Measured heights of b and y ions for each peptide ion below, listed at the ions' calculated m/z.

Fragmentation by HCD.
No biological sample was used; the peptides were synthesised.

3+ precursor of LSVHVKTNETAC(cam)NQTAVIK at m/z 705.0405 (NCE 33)
147.113 62 y_1
201.123 41 b_2
260.197 73 y_2
359.265 30 y_3
430.302 30 y_4
437.251 52 b_4
467.245 16 y_8 2+
502.763 5 y_9 2+
504.777 10 b_9 2+
531.350 40 y_5
536.319 54 b_5
555.301 19 b_10 2+
590.820 17 b_11 2+
659.409 25 y_6
670.835 15 b_12 2+
727.856 6 b_13 2+
773.452 80 y_7
789.401 25 y_14 2+
791.886 13 b_14 2+
838.935 25 y_15 2+
842.410 13 b_15 2+
877.928 11 b_16 2+
879.505 5 b_8
907.465 45 y_16 2+
933.482 100 y_8
1000.515 4 y_18 2+
1004.519 85 y_9
1008.547 14 b_9
1105.567 36 y_10
1180.632 16 b_11

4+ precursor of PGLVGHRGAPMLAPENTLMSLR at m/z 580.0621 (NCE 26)
155.081 5 b_2
175.119 6 y_1
268.166 5 b_3
360.707 3 y_6 2+
375.235 15 y_3
396.222 6 b_12 3+
423.241 7 b_9 2+
506.276 62 y_4
530.776 47 y_9 2+
537.287 36 b_11 2+
566.295 5 y_10 2+
566.963 19 b_17 3+
593.829 69 b_12 2+
619.360 25 y_5
622.837 3 y_11 2+
629.348 100 b_13 2+
720.407 15 y_6
742.396 27 b_15 2+
799.417 28 b_16 2+
834.450 20 y_7
845.474 6 b_9
849.941 14 b_17 2+
963.493 3 y_8
1060.546 22 y_9
1073.567 3 b_11
1186.651 4 b_12
1257.688 5 b_13

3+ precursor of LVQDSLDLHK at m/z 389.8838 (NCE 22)
147.113 18 y_1
213.160 32 b_2
284.172 10 y_2
356.703 6 y_6 2+
397.256 14 y_3
414.217 10 y_7 2+
456.245 9 b_4
478.246 93 y_8 2+
511.269 12 b_9 2+
512.283 32 y_4
527.780 100 y_9 2+
625.367 11 y_5
712.399 11 y_6
827.426 27 y_7

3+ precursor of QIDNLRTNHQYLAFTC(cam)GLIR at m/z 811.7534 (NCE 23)
175.119 8 y_1
242.150 4 b_2
288.203 4 y_2
458.309 4 y_4
546.781 30 b_9 2+
610.810 96 b_10 2+
618.339 8 y_5
671.353 7 y_11 2+
692.342 83 b_11 2+
719.387 37 y_6
739.882 11 y_12 2+
748.884 100 b_12 2+
784.402 92 b_13 2+
857.937 26 b_14 2+
866.455 60 y_7
908.460 13 b_15 2+
937.492 73 y_8
1039.042 7 y_17 2+
1050.576 40 y_9
1092.554 15 b_9
1096.555 40 y_18 2+
1130.071 6 b_19 2+
1213.640 50 y_10
1341.698 7 y_11

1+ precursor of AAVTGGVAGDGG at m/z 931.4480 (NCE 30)
133.061 1 y_2
143.081 4 b_2
242.150 12 b_3
248.088 18 y_3
305.109 35 y_4
343.198 19 b_4
376.146 52 y_5
400.219 8 b_5
457.241 100 b_6
475.215 13 y_6
532.236 11 y_7
556.309 62 b_7
589.258 21 y_8
627.346 29 b_8
684.367 9 b_9
690.305 25 y_9
789.374 7 y_10
799.394 2 b_10
856.416 4 b_11

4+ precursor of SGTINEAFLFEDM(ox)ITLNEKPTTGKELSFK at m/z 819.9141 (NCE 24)
147.113 10 y_1
246.108 65 b_3
359.193 15 b_4
369.873 4 y_10 3+
381.213 5 y_3
473.235 11 b_5
554.306 25 y_10 2+
564.977 11 y_15 3+
602.278 20 b_6
602.672 7 y_16 3+
618.353 12 y_11 2+
651.684 15 y_17 3+
673.315 18 b_7
682.875 5 y_12 2+
690.026 17 y_18 3+
733.040 24 y_19 3+
739.896 31 y_13 2+
782.063 86 y_20 3+
796.438 27 y_14 2+
819.758 78 y_21 3+
846.962 100 y_15 2+
868.780 56 y_22 3+
892.459 39 y_23 3+
903.504 53 y_16 2+
933.468 17 b_9
935.474 26 y_24 3+
973.488 43 y_25 3+
977.022 25 y_17 2+
1010.552 8 y_9
1011.183 15 y_26 3+
1034.535 58 y_18 2+
1080.536 7 b_10
1099.057 77 y_19 2+
1107.604 30 y_10
1172.591 100 y_20 2+
1229.133 43 y_21 2+
1302.667 24 y_22 2+
1338.185 12 y_23 2+

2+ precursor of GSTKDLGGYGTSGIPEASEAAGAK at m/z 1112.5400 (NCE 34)
145.061 1 b_2
147.113 6 y_1
218.150 5 y_2
275.171 18 y_3
346.208 22 y_4
374.203 3 b_4
417.246 23 y_5
489.230 28 b_5
546.288 9 y_6
602.314 13 b_6
633.320 15 y_7
659.336 5 b_7
704.357 17 y_8
716.357 4 b_8
833.400 4 y_9
879.421 7 b_9
904.421 1 b_19 2+
930.453 100 y_10
936.442 3 b_10
989.989 2 y_21 2+
1037.490 3 b_11
1043.537 4 y_11
1100.558 8 y_12
1124.522 2 b_12
1181.543 4 b_13
1187.590 9 y_13
1288.638 4 y_14
1294.627 12 b_14
1345.659 14 y_15
1508.723 4 y_16
1565.744 4 y_17
1622.766 9 y_18
1735.850 2 y_19
1850.877 2 y_20

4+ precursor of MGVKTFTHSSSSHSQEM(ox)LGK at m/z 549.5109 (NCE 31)
147.113 84 y_1
189.069 27 b_2
204.134 41 y_2
288.138 15 b_3
317.218 9 y_3
451.731 33 b_8 2+
463.219 31 b_13 3+
464.254 20 y_4
473.227 12 y_8 2+
477.549 36 y_13 3+
492.230 28 b_14 3+
495.247 25 b_9 2+
516.743 32 y_9 2+
538.763 13 b_10 2+
560.255 24 y_15 3+
560.259 24 y_10 2+
577.930 29 b_16 3+
593.296 37 y_5
593.937 23 y_16 3+
603.775 32 y_11 2+
626.942 42 b_17 3+
636.635 55 y_17 3+
647.291 92 y_12 2+
688.665 100 y_19 3+
694.325 19 b_13 2+
715.820 32 y_13 2+
765.396 26 b_7
808.387 44 y_7
839.878 20 y_15 2+
890.402 17 y_16 2+

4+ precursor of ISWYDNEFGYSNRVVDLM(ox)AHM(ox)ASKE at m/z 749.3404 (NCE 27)
148.060 56 y_1
201.123 35 b_2
276.155 9 y_2
387.203 12 b_3
434.225 8 y_4
525.241 14 y_9 2+
550.266 5 b_4
581.260 5 y_5
647.305 16 y_17 3+
696.328 26 y_18 3+
718.319 6 y_6
739.342 8 y_19 3+
777.356 28 y_20 3+
815.698 63 y_21 3+
860.411 13 y_15 2+
870.053 100 y_22 3+
932.079 30 y_23 3+
961.090 30 y_24 3+
970.454 54 y_17 2+
1043.988 33 y_18 2+
1108.509 10 y_19 2+
1165.531 11 y_20 2+
1223.044 23 y_21 2+
1304.576 10 y_22 2+

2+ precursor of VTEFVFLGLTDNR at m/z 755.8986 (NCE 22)
175.119 1 y_1
201.123 8 b_2
289.162 7 y_2
330.166 8 b_3
404.189 10 y_3
477.234 28 b_4
505.237 25 y_4
576.303 25 b_5
591.319 2 y_10 2+
618.321 18 y_5
655.841 7 y_11 2+
675.342 100 y_6
706.364 5 y_12 2+
723.371 16 b_6
788.426 38 y_7
836.455 22 b_7
893.477 7 b_8
935.495 87 y_8
1006.561 8 b_9
1034.563 27 y_9
1107.609 3 b_10
1181.631 17 y_10
1222.635 1 b_11
1310.674 11 y_11
1411.722 1 y_12